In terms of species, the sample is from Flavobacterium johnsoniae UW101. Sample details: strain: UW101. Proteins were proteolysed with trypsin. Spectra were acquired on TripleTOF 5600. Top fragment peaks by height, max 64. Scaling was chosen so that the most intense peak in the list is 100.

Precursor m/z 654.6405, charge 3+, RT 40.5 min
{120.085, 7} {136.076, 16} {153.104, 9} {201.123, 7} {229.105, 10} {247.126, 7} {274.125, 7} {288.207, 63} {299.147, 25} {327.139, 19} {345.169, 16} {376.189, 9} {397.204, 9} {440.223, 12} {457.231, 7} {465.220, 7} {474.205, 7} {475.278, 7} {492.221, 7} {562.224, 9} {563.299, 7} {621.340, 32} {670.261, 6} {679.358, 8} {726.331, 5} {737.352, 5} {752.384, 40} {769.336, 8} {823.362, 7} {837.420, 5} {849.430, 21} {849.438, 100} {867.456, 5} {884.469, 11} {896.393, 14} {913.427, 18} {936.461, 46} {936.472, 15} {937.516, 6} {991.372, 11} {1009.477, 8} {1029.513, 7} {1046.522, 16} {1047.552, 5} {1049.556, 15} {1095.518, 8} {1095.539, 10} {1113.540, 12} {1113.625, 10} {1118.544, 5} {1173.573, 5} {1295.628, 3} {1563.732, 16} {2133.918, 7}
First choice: YYLINDMLSPMFADLR
Confidence: confident, 99%
Other possibilities: none close
Calculated mass: 1960.9427 Da | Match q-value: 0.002 | Taxon: Flavobacterium johnsoniae
Labelled peaks: 288.207: y2 | 936.461: y8 | 752.384: y6 | 621.340: y5 | 299.147: a2 | 849.430: y7 | 327.139: b2 | 913.427: b7 | 136.076: imm(Y) | 1049.556: y9 | 896.393: b7-NH3 | 1113.540: b9 | 440.223: b3 | 229.105: int PM | 1009.477: b8-NH3 | 1095.518: b9-H2O | 474.205: int INDM | 201.123: int LS | 120.085: imm(F) | 1295.628: y11